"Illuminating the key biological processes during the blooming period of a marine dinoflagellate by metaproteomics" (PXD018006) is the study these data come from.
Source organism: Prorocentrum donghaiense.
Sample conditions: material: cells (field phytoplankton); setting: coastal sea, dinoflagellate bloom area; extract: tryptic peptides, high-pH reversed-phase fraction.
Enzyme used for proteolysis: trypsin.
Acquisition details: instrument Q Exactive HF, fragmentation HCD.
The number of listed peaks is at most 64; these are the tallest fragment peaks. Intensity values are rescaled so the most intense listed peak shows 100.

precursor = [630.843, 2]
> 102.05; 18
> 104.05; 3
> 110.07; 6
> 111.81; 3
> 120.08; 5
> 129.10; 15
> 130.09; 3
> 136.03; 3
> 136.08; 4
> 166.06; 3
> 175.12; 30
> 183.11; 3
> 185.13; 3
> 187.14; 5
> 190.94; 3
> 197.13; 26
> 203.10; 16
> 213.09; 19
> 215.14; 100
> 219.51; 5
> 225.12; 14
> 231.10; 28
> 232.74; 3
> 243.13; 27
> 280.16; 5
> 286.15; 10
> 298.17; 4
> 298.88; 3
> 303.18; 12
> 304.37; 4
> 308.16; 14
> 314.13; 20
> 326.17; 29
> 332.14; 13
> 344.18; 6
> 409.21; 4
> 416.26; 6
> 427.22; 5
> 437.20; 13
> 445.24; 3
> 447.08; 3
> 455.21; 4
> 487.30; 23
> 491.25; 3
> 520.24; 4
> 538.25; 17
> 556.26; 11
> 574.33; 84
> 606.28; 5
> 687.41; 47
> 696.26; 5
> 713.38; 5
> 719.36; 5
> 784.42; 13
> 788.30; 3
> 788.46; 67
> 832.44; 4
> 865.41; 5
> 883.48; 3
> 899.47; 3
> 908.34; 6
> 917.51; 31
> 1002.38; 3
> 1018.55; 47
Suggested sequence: ELTETISALQR
Certainty: 70%
Other possibilities: ELTETLSAIQR (prob. 30%)
These differ only by I and L, which have the same mass.
Annotated peaks (first sequence): a1 (102.05), y1 (175.12), internal AL (185.13), internal TE-CO (203.10), internal TE-H2O (213.09), a2 (215.14), b2-H2O (225.12), internal TE (231.10), b2 (243.13), y2-NH3 (286.15), y2 (303.18), internal TET-H2O (314.13), b3-H2O (326.17), internal TET (332.14), b3 (344.18), y3 (416.26), b4-H2O (455.21), y4 (487.30), b5-H2O (556.26), y5 (574.33), y6 (687.41), y7 (788.46), y8 (917.51), y9 (1018.55)